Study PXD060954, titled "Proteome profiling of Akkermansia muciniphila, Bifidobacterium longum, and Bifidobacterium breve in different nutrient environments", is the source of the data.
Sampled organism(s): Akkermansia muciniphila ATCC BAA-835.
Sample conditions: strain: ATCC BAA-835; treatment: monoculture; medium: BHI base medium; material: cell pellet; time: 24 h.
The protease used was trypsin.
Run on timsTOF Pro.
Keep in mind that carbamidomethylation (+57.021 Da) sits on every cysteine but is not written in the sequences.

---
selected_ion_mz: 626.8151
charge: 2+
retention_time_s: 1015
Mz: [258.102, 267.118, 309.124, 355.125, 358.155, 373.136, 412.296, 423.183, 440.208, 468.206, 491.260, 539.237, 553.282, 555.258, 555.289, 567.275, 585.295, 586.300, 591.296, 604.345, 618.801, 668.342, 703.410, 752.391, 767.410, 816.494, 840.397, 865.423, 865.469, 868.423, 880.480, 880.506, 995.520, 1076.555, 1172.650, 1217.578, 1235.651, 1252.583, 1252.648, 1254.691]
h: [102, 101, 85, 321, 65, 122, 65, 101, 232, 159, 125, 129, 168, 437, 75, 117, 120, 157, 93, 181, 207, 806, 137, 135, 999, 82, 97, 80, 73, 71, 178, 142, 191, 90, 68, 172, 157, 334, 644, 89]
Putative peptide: EQDIVLNM[Oxidation]FK
Probability: 99%
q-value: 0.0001; Species: Akkermansia muciniphila; Neutral mass: 1251.616 Da
Matched peaks: y4 555.258, y5 +L 668.342, y6 +V 767.410, y8 +DI 995.520, b3 +EQD 373.136, y4-CH4SO 491.260, y5-CH4SO 604.345, y6-CH4SO 703.410, y7-CH4SO 816.494, y9-H2O^2+ 553.282, b3-H2O 355.125, b4-H2O 468.206, b5-H2O 567.275